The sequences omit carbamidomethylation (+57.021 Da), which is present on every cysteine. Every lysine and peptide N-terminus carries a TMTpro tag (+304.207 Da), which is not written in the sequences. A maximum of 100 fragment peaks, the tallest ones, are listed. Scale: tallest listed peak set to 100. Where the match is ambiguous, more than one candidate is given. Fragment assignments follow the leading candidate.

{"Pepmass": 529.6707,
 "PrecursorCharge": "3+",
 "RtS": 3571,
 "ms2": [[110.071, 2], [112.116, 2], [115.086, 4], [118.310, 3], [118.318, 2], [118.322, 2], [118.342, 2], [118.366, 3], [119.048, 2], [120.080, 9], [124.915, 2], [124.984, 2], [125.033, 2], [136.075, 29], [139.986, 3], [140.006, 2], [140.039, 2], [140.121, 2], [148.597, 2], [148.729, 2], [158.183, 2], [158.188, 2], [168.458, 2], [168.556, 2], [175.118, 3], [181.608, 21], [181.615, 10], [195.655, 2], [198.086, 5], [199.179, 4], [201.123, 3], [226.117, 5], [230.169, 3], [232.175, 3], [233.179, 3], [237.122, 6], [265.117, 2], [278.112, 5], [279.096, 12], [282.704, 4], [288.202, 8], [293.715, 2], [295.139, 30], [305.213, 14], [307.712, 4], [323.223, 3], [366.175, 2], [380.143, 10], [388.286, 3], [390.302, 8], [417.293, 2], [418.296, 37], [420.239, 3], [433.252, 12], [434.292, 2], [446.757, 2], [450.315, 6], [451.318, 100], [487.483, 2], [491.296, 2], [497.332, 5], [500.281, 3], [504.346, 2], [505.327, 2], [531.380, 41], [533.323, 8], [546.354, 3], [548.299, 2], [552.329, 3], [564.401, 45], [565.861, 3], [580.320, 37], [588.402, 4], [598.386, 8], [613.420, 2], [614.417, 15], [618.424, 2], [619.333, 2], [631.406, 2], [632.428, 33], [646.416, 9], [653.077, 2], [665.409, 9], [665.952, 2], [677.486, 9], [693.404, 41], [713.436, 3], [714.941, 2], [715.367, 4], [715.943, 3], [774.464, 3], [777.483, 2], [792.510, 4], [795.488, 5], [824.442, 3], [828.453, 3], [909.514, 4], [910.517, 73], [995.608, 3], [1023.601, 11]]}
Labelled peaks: 136.075 immonium Y, 237.122 TY-CO internal, 265.117 TY internal, 279.096 YD internal, 282.704 y2^2, 305.213 cleaved tag, 380.143 TYD internal, 390.302 a1, 418.296 b1, 434.292 y1-NH3, 451.318 y1, 531.380 b2, 564.401 y2, 614.417 b3-H2O, 632.428 b3, 677.486 y3, 777.483 b4-H2O, 792.510 y4, 795.488 b4, 910.517 b5, 995.608 a6, 1023.601 b6
Peptide call: IITYDLIK
Confidence in the match: high
Other contenders: none close
Mods: only the fixed ones; Calculated mass: 1585.9940 Da; Matched intensity: 55%; Bonds covered: 7 of 7; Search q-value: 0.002; Source protein: Long-chain fatty acid transport protein 2 (SLC27A2, O14975); Organism: Homo sapiens; Residues the ladder does not order: none

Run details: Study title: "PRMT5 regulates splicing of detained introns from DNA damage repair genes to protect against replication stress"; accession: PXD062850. The sample was obtained from Homo sapiens. Sample conditions: material: Merkel cell carcinoma cells. Cleavage enzyme: trypsin. These are HCD spectra acquired on Orbitrap Eclipse.